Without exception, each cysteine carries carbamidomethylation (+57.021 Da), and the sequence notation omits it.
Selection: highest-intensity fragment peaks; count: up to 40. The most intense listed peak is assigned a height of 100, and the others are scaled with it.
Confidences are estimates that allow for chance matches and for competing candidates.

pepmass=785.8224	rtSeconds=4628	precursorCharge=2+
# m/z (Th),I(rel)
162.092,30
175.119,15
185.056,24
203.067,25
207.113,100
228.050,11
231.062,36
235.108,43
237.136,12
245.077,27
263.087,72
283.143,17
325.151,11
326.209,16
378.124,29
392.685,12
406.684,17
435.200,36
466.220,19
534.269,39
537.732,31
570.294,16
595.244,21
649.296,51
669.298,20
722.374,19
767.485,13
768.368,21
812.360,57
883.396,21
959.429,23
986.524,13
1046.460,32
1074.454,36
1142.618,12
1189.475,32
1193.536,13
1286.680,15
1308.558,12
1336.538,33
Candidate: FSPAEHVDYFDDE
How sure: 0.99
Competing matches: none in contention
Mass error: +2.7 ppm
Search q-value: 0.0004
From protein: Sepiapterin reductase (Spr, C0STP8)
Measured neutral mass: 1569.630 Da
Residues the ladder does not order: F1-S2, P3-H6, D12-E13
Peak annotations: 207.113 = a2, 235.108 = b2, 245.077 = y2-H2O, 263.087 = y2, 435.200 = PAEH internal, 534.269 = PAEHV internal, 649.296 = PAEHVD internal, 669.298 = b6, 768.368 = b7, 883.396 = b8, 1046.460 = b9, 1193.536 = b10, 1308.558 = b11, 1336.538 = y11

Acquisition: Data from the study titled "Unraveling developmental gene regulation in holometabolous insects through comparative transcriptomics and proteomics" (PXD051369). Species: Bombyx mori. Digestion enzyme: trypsin. The spectra come from Orbitrap Exploris 480, and fragmentation was by HCD.